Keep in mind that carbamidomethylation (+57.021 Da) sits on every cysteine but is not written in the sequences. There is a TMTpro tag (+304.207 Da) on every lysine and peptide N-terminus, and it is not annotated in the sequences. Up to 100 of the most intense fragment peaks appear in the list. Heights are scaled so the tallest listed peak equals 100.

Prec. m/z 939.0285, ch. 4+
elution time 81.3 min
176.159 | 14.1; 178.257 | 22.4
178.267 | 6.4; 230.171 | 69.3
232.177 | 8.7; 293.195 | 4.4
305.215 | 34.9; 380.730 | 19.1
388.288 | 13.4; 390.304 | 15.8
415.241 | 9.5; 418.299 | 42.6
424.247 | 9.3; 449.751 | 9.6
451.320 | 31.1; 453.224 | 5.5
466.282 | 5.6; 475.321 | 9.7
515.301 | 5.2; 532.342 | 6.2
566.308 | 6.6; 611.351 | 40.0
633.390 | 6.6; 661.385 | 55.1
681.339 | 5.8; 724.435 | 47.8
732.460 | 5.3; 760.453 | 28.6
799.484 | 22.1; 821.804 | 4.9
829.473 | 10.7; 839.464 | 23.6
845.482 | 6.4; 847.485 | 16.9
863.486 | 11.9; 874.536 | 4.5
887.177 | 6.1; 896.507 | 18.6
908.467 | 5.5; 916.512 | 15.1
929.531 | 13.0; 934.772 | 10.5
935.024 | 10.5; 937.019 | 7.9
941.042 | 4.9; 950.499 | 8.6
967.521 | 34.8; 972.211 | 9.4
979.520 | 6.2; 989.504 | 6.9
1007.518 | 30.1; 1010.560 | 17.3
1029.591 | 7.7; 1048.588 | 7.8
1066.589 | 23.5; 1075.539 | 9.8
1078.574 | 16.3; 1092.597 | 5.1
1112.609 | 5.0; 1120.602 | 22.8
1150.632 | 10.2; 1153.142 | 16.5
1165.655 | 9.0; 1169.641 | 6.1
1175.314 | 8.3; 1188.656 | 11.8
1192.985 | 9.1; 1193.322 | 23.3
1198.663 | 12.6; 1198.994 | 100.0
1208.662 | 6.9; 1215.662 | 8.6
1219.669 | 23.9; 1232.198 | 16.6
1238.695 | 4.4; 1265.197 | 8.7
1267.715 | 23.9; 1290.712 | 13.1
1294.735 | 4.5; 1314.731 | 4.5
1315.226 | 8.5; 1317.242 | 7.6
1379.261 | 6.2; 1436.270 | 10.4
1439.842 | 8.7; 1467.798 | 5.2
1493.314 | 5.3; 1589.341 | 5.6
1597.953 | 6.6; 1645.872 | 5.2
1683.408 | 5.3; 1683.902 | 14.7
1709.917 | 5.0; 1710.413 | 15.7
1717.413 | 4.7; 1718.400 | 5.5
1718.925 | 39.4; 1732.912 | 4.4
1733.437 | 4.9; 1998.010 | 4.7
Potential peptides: {"LGGEVSCLVAGTKCDKVVQDLCK": "confident"}
Theoretical neutral mass: 3752.0781 Da; Error: +1.8 ppm; Precursor neutral mass: 3752.085 Da; Stretches of unproven order: G11-K13, C14-D15
Peak annotations: {"661.385": "b(4)", "724.435": "y(3)", "418.299": "b(1)", "611.351": "y(2)", "305.215": "intact tag", "967.521": "y(5)", "451.320": "y(1)", "1007.518": "b(7)", "760.453": "b(5)", "1219.669": "b(9)", "1267.715": "y(14)++", "839.464": "y(4)", "1066.589": "y(6)", "1120.602": "b(8)", "799.484": "y(8)++", "896.507": "b(17)+++", "1010.560": "b(20)+++", "847.485": "b(6)", "1232.198": "y(13)++", "1078.574": "b(15)++", "390.304": "a(1)", "1290.712": "b(10)", "929.531": "b(18)+++", "863.486": "b(16)+++", "829.473": "b(6)-H2O", "934.772": "p-NH3++++", "935.024": "p-NH3++++ iso1", "475.321": "b(2)", "972.211": "b(19)+++", "1165.655": "y(7)", "950.499": "y(5)-NH3", "937.019": "y(10)++", "1048.588": "y(6)-H2O", "1317.242": "y(15)++", "989.504": "b(7)-H2O", "633.390": "a(4)", "1597.953": "y(8)", "845.482": "y(14)+++", "979.520": "a(7)", "532.342": "b(3)", "732.460": "a(5)", "1112.609": "y(22)+++", "821.804": "y(13)+++", "941.042": "b(13)++", "1294.735": "b(16)++"}

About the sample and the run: Organism of origin: Mus musculus. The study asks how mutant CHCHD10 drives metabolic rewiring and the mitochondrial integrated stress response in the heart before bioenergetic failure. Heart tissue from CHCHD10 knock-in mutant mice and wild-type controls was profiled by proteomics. Digested with trypsin. Spectra from Orbitrap Fusion Lumos, fragmentation method HCD.